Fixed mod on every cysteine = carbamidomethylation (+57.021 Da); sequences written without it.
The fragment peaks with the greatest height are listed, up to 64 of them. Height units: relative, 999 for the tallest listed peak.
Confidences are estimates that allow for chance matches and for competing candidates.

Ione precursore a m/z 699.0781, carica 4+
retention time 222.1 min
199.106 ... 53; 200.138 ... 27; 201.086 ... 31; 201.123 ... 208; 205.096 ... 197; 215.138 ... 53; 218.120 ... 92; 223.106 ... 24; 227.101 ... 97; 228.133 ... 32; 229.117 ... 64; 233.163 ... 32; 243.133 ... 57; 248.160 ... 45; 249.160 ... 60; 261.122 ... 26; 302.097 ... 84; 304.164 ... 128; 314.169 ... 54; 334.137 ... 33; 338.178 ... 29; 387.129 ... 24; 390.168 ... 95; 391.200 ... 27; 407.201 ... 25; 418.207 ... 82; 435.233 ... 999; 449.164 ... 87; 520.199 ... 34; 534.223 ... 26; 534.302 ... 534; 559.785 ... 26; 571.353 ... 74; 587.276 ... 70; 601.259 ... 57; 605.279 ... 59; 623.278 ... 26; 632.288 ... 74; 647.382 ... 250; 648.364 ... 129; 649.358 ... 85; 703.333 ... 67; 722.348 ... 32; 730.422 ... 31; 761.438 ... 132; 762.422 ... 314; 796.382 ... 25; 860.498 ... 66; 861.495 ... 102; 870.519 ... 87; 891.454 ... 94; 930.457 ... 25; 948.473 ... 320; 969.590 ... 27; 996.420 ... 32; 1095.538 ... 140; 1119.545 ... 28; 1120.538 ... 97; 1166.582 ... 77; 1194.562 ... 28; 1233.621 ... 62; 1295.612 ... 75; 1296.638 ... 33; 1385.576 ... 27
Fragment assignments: {"y2 +YR": 338.18, "y3 +P": 435.23, "y3²⁺": 218.12, "y4 +V": 534.30, "y5 +I": 647.38, "y6 +D": 762.42, "y7 +E": 891.45, "y8 +G": 948.47, "y9 +F": 1095.54, "y10 +A": 1166.58, "y11 +E": 1295.61, "b2 +GF": 205.10, "b3 +V": 304.16, "b4 +S": 391.20, "b6 +TM": 623.28, "b7 +V": 722.35, "b9 +NC": 996.42, "b12 +PEY": 1385.58, "y3-NH3": 418.21, "y8-H2O": 930.46, "b6-H2O": 605.28, "int. PE-CO": 199.11, "int. EA": 201.09, "int. DI-CO": 201.12, "int. IE-CO": 215.14, "int. PE": 227.10, "int. DI": 229.12, "int. IE": 243.13, "int. PY": 261.12, "int. GED": 302.10, "int. IEA": 314.17, "int. FGE": 334.14, "int. CPE": 387.13, "int. FGED": 449.16, "int. PEYIE": 632.29}
Plausible peptides:
* GFVSTMVNCPEYIEAFGEDIVPYR: 99%
Modified residues: only the fixed ones
Formula: C126H185N29O39S2
Error: +0.3 ppm
Share of listed intensity explained: 73%
Neutral mass: 2792.283 Da
Order not fixed by the main ion series: G1-F2, T5-M6, N8-C9, P10-Y12, Y23-R24
Probable co-eluting peptide: KQFINVMEELVLSEAITK (3+), giving y2 248.16, b6 730.42, y7 761.44, y8 860.50, b9 1119.55

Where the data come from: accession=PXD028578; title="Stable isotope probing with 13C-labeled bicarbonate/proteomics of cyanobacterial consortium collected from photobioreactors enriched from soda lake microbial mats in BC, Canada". Origin (species): Phormidium sp. OSCR. Sample conditions: material: cell pellet; treatment: 13C-bicarbonate (2% 13C); setting: stirred photobioreactor, 16:8 h light:dark. Enzyme used for proteolysis: trypsin. Run on Q Exactive, fragmented with HCD.